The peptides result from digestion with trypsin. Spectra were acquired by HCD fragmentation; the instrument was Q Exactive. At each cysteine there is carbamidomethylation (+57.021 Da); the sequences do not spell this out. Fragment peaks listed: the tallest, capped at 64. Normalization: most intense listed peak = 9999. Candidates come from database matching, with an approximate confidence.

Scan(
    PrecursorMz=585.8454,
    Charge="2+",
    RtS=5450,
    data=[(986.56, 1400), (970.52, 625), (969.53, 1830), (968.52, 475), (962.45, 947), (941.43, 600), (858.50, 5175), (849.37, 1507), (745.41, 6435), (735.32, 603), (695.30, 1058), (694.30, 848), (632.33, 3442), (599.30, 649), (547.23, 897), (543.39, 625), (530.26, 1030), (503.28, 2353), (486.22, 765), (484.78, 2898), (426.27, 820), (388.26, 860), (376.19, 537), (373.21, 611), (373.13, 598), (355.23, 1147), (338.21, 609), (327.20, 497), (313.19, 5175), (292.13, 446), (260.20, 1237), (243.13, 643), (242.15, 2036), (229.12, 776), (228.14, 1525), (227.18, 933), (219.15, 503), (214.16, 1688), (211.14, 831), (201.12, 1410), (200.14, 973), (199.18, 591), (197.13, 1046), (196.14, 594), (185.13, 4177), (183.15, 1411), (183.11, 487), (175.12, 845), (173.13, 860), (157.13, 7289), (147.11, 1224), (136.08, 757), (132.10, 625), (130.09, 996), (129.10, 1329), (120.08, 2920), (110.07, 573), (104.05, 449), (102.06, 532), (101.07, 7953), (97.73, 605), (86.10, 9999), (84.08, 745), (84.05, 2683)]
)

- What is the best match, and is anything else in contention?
  ALQILEDQLK (high, 99%)

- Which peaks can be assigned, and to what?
  84.05 = imm E-H2O, 84.08 = imm K-NH3, 86.10 = imm L/I, 101.07 = imm Q, 102.06 = imm E, 129.10 = y1-H2O, 130.09 = y1-NH3, 147.11 = y1, 157.13 = a2, 185.13 = b2, 199.18 = internal-IL-CO, 214.16 = internal-LQ-CO, 227.18 = internal-IL, 242.15 = internal-LQ, 243.13 = internal-LE, 260.20 = y2, 313.19 = b3, 355.23 = internal-LQI, 373.13 = internal-EDQ, 373.21 = y6++, 388.26 = y3, 426.27 = b4, 484.78 = y8-H2O++, 486.22 = internal-LEDQ, 503.28 = y4, 632.33 = y5, 745.41 = y6, 858.50 = y7, 969.53 = y8-NH3, 986.56 = y8